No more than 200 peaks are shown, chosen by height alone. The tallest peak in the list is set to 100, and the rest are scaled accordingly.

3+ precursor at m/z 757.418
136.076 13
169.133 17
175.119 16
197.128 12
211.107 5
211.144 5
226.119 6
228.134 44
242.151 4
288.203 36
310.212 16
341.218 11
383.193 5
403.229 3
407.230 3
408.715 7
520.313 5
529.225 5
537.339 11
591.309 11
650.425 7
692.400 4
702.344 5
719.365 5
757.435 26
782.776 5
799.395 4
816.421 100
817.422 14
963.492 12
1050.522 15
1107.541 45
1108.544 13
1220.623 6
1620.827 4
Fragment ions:
169.133  int(PV-CO)
175.119  y1
197.128  int(PV)
211.107  b2-NH3
211.144  int(LP)
226.119  int(PQ)
228.134  b2
288.203  y2
310.212  int(LPV)
341.218  b3
403.229  y3
408.715  y7++
520.313  b5-NH3
529.225  int(PQTSD)
537.339  b5
591.309  y5
650.425  b6
702.344  y6-NH3
719.365  y6
799.395  y7-NH3
816.421  y7
817.422  y7 13C
963.492  y8
1050.522  y9
1107.541  y10
1108.544  y10 13C
1220.623  y11
1620.827  y15
Candidates, best first:
1. LNLPVLPTTTIGSFPQTSDLR: very strong, 99%
Elemental formula: C102H168N26O32; Calculated monoisotopic mass: 2269.2318 Da; Matched intensity: 88%; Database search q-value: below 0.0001; Organism: Cajanus cajan

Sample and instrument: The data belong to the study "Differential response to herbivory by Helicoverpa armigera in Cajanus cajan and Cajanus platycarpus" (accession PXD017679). Source species: Cajanus cajan. Sample details: material: leaf. Digest: trypsin. Mass spectrometer: Q Exactive HF.